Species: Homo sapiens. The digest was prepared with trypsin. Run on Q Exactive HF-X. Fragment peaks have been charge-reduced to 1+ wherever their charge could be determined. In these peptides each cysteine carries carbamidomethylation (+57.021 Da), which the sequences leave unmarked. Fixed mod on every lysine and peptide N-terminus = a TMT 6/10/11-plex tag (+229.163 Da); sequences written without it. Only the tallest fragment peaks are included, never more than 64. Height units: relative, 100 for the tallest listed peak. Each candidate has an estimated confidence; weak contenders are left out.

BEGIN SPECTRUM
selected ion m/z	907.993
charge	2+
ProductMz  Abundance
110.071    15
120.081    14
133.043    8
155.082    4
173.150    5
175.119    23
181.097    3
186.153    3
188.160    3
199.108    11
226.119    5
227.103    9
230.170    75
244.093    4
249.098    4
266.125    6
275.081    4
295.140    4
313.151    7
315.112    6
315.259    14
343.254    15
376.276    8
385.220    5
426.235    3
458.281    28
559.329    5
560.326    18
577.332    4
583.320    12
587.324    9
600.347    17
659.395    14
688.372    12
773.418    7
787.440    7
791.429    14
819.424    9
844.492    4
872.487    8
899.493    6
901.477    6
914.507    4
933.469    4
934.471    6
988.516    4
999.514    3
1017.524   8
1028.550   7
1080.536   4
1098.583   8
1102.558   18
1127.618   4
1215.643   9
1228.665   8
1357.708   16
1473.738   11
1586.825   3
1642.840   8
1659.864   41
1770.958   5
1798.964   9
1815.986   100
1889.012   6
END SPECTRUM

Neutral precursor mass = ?
Evaluating 2 × (m/z − 1.00728) gives 1813.971 Da.

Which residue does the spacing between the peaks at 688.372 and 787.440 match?
The difference is 99.068, which corresponds to valine (V), residue mass 99.068.

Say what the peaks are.
y1: 175.119
tag ion: 230.170
int PTN-H2O: 295.140
int PTN: 313.151
a1: 315.259
b1: 343.254
y3-NH3: 385.220
int NIPT: 426.235
b2: 458.281
a3: 559.329
y5-NH3: 583.320
b3: 587.324
y5: 600.347
b4: 688.372
b5: 787.440
b6: 901.477
y8: 914.507
b7: 988.516
y9: 1028.550
b8: 1102.558
y10: 1127.618
b9: 1215.643
y11: 1228.665
y12: 1357.708

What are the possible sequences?
IDETVNSNIPTNLR (firm, 99%)